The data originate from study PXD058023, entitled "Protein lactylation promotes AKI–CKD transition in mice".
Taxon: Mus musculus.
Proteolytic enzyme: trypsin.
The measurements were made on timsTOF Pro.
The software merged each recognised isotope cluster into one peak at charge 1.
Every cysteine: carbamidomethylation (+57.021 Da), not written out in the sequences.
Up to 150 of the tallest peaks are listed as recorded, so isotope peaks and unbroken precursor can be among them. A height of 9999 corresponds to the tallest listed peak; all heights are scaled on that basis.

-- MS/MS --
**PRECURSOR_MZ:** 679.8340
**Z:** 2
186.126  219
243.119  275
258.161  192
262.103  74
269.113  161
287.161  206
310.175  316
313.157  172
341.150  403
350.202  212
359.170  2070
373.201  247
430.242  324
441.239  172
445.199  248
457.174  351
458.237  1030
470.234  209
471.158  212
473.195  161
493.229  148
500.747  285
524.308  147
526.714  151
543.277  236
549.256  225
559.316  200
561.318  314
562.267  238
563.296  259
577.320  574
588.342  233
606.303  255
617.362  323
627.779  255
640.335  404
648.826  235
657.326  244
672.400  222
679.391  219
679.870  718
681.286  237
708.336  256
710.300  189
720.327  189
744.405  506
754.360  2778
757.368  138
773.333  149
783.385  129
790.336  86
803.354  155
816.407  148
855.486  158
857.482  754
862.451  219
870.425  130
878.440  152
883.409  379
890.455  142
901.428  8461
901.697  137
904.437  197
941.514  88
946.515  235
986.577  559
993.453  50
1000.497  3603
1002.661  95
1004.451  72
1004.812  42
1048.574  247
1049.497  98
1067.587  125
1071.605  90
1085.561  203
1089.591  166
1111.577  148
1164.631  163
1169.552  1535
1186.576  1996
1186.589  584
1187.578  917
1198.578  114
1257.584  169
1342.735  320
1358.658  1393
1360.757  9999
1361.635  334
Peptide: TAWVFDDK[hydroxyisobutyryl]YK
Probability: 85%
PTMs: hydroxyisobutyrylation on K8
Molecular formula: C65H91N13O19
Calculated mass: 1357.6554 Da
Intensity explained: 49%
From protein: Eukaryotic translation initiation factor 2 subunit 1 (Eif2s1, Q6ZWX6)
Location: 134-143
Species: Mus musculus
Measured neutral mass: 1357.653 Da
Order taken from the database: T1-A2, Y9-K10
Assignments: 310.175 (y2) | 359.170 (b3) | 430.242 (a4) | 458.237 (b4) | 493.229 (DK[hydroxyisobutyryl]Y internal) | 500.747 (y7^2+) | 524.308 (y3) | 720.327 (b6) | 754.360 (y5) | 883.409 (y6-H2O) | 901.428 (y6) | 1000.497 (y7) | 1049.497 (b8) | 1169.552 (y8-NH3) | 1186.576 (y8) | 1187.578 (y8 isotope) | 1358.658 (prec)